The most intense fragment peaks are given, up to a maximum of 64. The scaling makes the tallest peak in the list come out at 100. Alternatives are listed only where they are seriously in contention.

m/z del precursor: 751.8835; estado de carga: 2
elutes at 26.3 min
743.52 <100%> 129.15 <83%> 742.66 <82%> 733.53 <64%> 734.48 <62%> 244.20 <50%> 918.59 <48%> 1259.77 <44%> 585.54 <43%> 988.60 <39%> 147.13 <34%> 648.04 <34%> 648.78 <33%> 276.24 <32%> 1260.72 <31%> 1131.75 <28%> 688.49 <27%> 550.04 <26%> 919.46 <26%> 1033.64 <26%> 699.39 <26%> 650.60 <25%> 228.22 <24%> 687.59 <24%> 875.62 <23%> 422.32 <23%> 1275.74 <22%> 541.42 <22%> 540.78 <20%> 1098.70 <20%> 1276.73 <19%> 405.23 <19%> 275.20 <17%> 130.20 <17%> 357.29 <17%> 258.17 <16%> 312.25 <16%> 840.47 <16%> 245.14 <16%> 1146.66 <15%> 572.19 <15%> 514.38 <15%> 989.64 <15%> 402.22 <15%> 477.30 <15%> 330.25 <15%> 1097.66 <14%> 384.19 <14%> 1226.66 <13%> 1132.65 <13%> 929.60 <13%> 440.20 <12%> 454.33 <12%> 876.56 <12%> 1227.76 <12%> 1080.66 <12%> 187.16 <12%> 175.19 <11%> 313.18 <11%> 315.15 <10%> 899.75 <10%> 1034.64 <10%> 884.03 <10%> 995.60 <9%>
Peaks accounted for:
129.15: y1-H2O
147.13: y1
228.22: b2
258.17: y2-H2O
276.24: y2
357.29: b3
405.23: y3
550.04: b10^2+
585.54: b5
742.66: prec-H2O^2+
918.59: y8
919.46: y8 isotope
1033.64: y9
1034.64: y9 isotope
1080.66: b10-H2O
1098.70: b10
1146.66: y10
1275.74: y11
1276.73: y11 isotope
Assignment: VKELDPISSEEEK (confidence 99%)
Molecular formula: C64H107N15O26
Calculated monoisotopic mass: 1501.7512 Da
Matched intensity: 36%
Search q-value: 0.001

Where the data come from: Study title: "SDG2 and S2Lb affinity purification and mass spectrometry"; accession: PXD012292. The sample derives from Arabidopsis thaliana. Sample details: material: seedlings; time: 10 days old. The enzyme used for digestion was trypsin. The instrument was Orbitrap Fusion. Expect fragment mass errors of up to 0.5 m/z.